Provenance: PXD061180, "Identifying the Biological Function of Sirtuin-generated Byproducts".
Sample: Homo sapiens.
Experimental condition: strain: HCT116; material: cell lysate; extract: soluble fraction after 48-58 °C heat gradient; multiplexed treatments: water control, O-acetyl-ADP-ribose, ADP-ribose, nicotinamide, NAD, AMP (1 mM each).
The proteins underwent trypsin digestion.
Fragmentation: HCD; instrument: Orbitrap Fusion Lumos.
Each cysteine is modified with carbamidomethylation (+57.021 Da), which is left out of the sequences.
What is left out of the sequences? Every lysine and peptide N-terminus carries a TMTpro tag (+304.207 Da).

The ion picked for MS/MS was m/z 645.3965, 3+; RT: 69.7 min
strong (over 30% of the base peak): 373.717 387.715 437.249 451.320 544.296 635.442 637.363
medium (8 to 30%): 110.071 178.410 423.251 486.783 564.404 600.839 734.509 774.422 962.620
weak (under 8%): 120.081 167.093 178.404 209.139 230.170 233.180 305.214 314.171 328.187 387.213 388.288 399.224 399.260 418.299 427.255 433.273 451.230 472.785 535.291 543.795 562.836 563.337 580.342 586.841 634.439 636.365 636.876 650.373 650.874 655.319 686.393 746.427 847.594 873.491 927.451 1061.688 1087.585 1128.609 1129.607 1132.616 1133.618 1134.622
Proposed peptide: QFGHVVDIVALK (confident)
Mods: only the fixed ones
Molecular formula: C78[13C]14H150N18[15N]4O22
Precursor error: +1.6 ppm
Intensity explained: 79%
Bonds covered: 11 of 11
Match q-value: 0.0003
Species: Homo sapiens
Neutral mass: 1933.168 Da
Residues whose order the peaks leave open: none
Assignments:
y(1)	451.320
y(2)	564.404
y(3)	635.442
y(4)	734.509
y(5)	847.594
y(6)	962.620
y(7)	1061.688
b(1)	433.273
b(2)	580.342
b(3)	637.363
b(4)	774.422
b(4)++	387.715
b(5)	873.491
b(5)++	437.249
b(6)++	486.783
b(7)	1087.585
b(7)++	544.296
b(8)++	600.839
b(9)++	650.373
b(7)-H2O++	535.291
a(4)	746.427
int VVD	314.171
int VDI	328.187
int DIVA	399.224
int VVDI	427.255
int HVVD	451.230
imm. H	110.071
imm. F	120.081
whole tag	305.214
b(9)++ isotope	650.874